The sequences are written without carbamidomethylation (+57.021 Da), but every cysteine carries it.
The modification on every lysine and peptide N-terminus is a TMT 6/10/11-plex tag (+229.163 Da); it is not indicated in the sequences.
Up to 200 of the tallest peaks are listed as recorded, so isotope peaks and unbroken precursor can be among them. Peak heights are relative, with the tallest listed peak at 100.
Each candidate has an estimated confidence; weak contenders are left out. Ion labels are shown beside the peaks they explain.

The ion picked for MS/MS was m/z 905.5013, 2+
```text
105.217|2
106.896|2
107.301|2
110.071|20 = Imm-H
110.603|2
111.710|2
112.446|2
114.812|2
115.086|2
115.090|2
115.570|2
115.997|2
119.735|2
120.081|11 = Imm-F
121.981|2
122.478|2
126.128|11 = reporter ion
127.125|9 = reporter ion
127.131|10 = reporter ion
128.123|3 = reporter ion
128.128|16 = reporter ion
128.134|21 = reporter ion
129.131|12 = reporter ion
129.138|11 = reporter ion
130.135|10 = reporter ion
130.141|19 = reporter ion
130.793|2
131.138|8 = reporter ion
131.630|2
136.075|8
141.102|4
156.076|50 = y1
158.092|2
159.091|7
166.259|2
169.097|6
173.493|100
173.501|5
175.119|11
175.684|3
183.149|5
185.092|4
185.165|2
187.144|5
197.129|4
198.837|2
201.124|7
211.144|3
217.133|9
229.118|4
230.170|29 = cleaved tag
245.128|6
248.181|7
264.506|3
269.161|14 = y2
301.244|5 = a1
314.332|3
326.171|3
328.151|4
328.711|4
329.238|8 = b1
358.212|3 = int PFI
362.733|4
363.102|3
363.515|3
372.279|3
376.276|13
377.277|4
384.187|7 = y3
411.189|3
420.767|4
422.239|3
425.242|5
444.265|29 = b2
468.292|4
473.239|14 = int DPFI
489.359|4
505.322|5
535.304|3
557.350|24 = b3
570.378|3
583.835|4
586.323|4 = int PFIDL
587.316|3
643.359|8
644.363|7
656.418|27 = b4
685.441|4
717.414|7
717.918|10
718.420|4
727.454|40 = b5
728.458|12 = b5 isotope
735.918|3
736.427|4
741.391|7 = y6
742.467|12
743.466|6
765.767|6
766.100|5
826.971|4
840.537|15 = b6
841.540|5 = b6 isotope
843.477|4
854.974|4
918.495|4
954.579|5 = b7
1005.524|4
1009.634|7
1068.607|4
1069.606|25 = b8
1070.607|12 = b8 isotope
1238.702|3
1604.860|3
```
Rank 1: VDIVAINDPFIDLH
ID confidence: 99%
PTMs: only the fixed ones
Precursor mass error: +0.3 ppm
Share of listed intensity explained: 53%
Residues the ladder does not order: P9-I11

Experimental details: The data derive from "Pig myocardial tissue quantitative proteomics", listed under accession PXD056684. The analysed material came from Sus scrofa domesticus. Recorded for this sample: strain: Large White; material: myocardial tissue. The enzyme used for digestion was trypsin. Setup: Orbitrap Fusion, HCD.